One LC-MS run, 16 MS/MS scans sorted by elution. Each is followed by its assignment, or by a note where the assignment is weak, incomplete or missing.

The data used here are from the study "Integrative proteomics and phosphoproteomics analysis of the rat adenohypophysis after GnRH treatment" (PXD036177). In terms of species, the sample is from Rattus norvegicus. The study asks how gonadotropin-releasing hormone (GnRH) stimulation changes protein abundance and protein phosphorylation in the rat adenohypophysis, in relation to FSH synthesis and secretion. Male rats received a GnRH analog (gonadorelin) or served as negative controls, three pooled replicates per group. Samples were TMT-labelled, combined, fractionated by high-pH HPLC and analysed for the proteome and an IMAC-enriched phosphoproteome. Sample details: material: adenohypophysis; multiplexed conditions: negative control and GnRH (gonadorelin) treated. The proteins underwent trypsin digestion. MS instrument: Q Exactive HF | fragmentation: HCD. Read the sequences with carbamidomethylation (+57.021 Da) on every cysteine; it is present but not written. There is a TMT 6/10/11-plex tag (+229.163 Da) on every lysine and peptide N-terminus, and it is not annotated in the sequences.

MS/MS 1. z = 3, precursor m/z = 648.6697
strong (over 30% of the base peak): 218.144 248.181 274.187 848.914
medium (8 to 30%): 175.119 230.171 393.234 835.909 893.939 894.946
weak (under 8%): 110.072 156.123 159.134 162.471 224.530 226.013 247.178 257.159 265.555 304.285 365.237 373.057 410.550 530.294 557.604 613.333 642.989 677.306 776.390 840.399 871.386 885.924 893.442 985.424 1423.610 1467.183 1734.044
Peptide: unknown

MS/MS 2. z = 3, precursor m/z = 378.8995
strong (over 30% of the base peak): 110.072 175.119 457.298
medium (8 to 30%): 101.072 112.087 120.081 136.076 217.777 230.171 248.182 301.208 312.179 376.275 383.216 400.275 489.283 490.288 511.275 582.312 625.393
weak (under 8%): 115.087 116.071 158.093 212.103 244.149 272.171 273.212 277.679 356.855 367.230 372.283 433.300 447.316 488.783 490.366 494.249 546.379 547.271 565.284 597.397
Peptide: no peptide assigned

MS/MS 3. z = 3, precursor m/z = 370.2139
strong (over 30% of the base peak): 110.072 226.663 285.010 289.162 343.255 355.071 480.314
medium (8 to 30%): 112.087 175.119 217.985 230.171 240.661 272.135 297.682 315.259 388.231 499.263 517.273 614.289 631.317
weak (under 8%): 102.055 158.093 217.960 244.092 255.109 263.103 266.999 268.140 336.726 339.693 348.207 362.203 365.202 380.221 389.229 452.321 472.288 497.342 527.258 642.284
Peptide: not identified

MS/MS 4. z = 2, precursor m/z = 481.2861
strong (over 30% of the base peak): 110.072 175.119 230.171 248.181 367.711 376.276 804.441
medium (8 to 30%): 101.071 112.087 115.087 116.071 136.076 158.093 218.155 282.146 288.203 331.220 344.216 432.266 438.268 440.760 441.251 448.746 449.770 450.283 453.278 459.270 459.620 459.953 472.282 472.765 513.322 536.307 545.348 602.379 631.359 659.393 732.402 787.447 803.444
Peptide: no reliable match

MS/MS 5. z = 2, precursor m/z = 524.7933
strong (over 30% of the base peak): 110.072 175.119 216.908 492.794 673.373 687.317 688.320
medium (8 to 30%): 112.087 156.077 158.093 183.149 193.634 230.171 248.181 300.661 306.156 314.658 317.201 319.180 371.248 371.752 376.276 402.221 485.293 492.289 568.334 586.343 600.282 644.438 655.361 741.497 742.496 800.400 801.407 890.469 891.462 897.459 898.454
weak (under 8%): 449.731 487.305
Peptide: unidentified
Several fragments fit a peptide of similar m/z: SPATSPISSNSHR, charge 3, m/z 523.94; its peaks: y1 175.119, b3 485.293, b4 586.343, y5 600.282, b5 673.373, y6 687.317, y7 800.400, y8 897.459

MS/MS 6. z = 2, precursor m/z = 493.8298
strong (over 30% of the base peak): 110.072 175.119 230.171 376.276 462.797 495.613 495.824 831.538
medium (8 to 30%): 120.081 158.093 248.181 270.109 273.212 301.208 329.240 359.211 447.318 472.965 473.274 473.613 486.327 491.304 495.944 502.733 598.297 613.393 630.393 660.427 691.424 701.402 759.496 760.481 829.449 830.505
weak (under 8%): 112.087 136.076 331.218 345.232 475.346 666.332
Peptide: unassigned

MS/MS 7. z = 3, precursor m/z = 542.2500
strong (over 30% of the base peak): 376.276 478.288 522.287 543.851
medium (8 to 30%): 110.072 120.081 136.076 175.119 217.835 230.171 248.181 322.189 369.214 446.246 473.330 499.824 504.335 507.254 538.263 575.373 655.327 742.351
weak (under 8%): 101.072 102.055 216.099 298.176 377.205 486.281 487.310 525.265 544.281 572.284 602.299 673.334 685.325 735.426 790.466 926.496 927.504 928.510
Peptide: unidentified

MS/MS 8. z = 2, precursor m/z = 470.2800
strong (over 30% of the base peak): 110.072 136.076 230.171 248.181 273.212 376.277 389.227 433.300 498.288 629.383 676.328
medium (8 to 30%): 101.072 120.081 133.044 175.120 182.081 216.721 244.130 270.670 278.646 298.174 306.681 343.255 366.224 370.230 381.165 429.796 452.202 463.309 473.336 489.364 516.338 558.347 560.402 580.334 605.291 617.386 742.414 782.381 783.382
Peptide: no confident match

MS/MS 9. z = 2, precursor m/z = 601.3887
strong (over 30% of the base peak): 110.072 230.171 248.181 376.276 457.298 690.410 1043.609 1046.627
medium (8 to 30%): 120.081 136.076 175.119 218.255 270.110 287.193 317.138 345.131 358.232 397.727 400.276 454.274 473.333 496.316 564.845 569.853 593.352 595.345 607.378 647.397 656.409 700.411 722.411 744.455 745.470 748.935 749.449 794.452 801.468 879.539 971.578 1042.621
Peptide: no confident match

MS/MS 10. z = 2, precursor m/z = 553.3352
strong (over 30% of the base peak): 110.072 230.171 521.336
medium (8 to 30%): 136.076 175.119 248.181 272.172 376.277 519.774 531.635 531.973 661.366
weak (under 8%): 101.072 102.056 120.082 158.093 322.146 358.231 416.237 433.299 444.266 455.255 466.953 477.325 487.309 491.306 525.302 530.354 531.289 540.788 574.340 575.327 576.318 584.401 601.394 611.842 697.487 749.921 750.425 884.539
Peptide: QILLSM(+15.99)R (prob. 50%)
Fragment matches: [(101.072, "imm Q"), (158.093, "y1-NH3"), (175.119, "y1"), (230.171, "whole tag"), (358.231, "b1"), (521.336, "parent-CH4SO²⁺"), (584.401, "b3"), (697.487, "b4")]

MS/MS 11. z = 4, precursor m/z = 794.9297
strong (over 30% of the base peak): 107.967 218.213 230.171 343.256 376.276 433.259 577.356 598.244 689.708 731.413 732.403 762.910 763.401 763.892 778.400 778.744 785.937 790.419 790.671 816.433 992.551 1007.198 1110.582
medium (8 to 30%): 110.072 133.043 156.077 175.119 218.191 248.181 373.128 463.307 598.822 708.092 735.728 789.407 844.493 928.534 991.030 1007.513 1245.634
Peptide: YKDMAEPAKETDHEIPTISGTR (prob. 90%)
Mass error: +3.3 ppm | Intensity explained: 36% | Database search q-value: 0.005
Fragment matches: [(110.072, "imm H"), (175.119, "y1"), (230.171, "whole tag"), (433.259, "b3²⁺"), (598.822, "b6²⁺"), (689.708, "b12³⁺"), (731.413, "y7"), (778.400, "b14³⁺"), (790.419, "parent-H2O⁴⁺"), (790.671, "parent-NH3⁴⁺"), (844.493, "y8"), (991.030, "y16²⁺"), (1110.582, "y10")]

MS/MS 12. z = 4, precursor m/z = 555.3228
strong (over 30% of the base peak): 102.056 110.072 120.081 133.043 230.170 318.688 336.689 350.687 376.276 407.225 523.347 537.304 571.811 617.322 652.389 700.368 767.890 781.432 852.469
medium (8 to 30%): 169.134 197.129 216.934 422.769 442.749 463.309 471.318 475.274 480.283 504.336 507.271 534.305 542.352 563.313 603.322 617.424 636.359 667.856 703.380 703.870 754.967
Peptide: none found

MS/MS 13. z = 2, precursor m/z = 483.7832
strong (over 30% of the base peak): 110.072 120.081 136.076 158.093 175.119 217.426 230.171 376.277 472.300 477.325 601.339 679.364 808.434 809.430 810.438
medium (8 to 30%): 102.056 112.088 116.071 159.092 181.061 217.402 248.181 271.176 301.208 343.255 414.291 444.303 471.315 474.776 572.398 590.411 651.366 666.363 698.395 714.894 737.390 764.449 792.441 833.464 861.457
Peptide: unknown

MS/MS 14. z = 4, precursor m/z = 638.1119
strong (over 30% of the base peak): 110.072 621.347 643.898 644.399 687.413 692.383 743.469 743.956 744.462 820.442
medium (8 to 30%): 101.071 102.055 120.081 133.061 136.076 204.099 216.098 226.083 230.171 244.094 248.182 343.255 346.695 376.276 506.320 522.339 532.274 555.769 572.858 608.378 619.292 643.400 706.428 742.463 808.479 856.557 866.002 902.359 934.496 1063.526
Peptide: unidentified

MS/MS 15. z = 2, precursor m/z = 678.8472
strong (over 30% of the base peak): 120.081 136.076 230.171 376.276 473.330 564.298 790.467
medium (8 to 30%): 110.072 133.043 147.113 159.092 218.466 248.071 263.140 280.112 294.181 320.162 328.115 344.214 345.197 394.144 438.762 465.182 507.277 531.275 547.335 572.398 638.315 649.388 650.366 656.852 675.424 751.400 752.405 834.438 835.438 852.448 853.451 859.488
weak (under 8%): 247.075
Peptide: not identified

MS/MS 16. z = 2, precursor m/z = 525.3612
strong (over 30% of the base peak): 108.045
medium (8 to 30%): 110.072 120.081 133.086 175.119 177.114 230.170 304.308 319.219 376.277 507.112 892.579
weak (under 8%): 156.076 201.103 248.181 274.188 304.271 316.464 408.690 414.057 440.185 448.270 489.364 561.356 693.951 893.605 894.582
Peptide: unassigned